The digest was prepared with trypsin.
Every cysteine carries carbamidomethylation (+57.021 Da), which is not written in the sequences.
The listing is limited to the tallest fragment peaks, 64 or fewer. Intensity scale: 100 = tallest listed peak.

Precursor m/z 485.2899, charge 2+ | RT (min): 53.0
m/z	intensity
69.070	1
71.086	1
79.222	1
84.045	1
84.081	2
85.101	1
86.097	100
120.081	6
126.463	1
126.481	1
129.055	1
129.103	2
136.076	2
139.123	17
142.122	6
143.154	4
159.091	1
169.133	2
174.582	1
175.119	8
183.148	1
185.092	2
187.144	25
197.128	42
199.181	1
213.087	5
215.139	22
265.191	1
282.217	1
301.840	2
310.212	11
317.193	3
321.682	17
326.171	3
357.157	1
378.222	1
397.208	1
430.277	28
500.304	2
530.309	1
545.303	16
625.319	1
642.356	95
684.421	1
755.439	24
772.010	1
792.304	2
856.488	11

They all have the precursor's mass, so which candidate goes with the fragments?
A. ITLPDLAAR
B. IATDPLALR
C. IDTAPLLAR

Select A (ITLPDLAAR).

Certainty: 99%
Peak annotations: 86.097 imm. L/I | 175.119 y1 | 185.092 internal-PD-28 | 187.144 a2 | 197.128 b2-18 | 213.087 internal-PD | 215.139 b2 | 310.212 b3-18 | 317.193 y3 | 321.682 y6^2 | 326.171 internal-LPD | 378.222 y7^2 | 397.208 internal-PDLA | 430.277 y4 | 545.303 y5 | 642.356 y6 | 755.439 y7 | 856.488 y8